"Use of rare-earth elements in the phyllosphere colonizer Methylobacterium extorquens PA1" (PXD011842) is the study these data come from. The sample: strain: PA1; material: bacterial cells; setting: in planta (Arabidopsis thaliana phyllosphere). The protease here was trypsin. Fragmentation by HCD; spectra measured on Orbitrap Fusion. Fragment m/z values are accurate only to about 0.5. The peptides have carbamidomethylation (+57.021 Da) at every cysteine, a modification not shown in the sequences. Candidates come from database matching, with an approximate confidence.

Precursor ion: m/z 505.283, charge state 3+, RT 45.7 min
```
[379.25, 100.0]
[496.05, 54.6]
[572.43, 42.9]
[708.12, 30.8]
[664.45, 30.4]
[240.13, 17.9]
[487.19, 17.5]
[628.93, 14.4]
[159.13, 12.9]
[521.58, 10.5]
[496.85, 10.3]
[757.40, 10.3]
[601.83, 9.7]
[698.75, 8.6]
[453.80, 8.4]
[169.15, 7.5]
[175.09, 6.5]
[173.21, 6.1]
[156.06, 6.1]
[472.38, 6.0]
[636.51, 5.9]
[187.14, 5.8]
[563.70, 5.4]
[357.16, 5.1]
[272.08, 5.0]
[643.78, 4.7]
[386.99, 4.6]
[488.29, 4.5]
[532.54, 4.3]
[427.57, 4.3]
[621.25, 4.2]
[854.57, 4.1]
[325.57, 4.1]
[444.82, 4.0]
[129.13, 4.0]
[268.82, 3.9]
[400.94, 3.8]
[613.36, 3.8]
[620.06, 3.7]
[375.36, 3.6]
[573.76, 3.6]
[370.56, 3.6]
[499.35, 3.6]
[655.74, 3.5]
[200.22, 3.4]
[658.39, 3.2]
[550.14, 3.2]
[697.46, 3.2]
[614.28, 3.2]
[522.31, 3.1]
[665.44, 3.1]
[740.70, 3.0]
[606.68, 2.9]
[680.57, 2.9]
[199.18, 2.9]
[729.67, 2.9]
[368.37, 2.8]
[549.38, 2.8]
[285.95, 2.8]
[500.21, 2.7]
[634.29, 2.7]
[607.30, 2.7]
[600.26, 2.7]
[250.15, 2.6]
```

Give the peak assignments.
159.13 a(2); 175.09 y(1); 187.14 b(2); 240.13 b(3)-H2O; 379.25 b(8)++; 521.58 y(9)++; 572.43 y(10)++; 628.93 y(11)++; 664.45 y(12)++; 708.12 y(13)++; 757.40 y(6) or b(8)

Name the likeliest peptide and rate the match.
VSALTGLDPETVRR
Reliability: very strong

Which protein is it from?
Peptidase S10 (KEC54_26635, A0AAX3WHB3), residues 356 to 369 (other genes whose proteins hold it: 2).